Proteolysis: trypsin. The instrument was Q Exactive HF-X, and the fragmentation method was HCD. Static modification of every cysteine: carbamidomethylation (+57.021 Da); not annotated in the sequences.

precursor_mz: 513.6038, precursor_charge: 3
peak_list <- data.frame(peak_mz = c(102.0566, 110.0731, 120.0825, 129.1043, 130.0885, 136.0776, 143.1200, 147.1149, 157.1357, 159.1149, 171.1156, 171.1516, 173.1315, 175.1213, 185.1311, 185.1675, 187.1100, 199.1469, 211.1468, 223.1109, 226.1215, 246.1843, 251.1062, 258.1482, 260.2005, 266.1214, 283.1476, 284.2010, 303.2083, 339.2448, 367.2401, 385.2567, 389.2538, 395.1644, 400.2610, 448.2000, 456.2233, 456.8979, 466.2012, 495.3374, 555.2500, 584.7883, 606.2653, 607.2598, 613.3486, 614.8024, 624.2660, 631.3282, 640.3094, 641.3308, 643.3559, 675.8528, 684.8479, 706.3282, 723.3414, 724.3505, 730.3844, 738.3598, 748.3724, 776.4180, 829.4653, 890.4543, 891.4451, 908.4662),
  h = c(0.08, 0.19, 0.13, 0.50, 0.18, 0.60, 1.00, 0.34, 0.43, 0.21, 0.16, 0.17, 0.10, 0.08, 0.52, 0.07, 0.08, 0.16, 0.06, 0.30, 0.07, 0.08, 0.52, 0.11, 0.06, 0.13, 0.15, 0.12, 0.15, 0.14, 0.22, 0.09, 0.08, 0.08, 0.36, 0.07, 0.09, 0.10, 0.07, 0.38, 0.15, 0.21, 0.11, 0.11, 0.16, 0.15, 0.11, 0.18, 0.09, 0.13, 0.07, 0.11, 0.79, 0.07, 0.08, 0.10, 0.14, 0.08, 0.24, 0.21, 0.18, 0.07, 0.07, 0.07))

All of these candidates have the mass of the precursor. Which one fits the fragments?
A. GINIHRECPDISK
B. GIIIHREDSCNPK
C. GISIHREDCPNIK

C fits best.

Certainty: very high
Ions assigned: a2 at 143.1200 | y11++ at 684.8479 | y1-H2O at 129.1043 | y1 at 147.1149 | b7-NH3 at 776.4180 | y9++ at 584.7883 | imm(H) at 110.0731 | y1-NH3 at 130.0885 | y5 at 631.3282 | b2 at 171.1156 | y10++ at 641.3308 | b3 at 258.1482 | y11+++ at 456.8979 | b11++ at 640.3094 | imm(E) at 102.0566 | b8-NH3 at 891.4451 | b8-H2O at 890.4543 | b8 at 908.4662 | y2 at 260.2005